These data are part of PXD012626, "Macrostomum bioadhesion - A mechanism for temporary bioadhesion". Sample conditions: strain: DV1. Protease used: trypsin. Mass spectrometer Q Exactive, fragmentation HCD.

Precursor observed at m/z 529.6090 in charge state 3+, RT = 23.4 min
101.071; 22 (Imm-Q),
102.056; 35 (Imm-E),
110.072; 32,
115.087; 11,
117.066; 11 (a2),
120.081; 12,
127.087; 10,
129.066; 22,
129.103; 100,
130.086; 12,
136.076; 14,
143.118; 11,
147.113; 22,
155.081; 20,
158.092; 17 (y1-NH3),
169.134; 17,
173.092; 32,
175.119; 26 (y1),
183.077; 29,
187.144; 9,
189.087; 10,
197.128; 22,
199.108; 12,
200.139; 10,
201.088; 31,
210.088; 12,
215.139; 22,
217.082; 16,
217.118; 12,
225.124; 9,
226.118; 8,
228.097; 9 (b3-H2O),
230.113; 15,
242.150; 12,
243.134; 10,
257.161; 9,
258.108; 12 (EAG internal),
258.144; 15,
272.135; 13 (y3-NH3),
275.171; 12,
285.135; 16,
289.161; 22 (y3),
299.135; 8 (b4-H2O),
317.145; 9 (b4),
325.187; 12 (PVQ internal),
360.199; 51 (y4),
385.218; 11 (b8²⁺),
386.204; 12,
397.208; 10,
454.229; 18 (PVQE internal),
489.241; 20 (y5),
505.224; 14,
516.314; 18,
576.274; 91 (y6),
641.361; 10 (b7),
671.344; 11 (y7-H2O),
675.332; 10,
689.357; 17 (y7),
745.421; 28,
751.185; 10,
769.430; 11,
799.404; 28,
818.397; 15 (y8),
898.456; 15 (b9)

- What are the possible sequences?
  - GSTAKPVQEISEAGGR	0.99

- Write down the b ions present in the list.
  b4, b7, b8 and b9.

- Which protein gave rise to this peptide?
  FABP domain-containing protein (A0A1I8IW94), residues 224 to 239 (not unique: other genes encoding it, 1).

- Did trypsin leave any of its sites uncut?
  Missed cleavages: none.

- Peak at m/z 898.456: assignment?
  m/z 898.456, ion b9, the first 9 residues (GSTAKPVQE), charge 1+.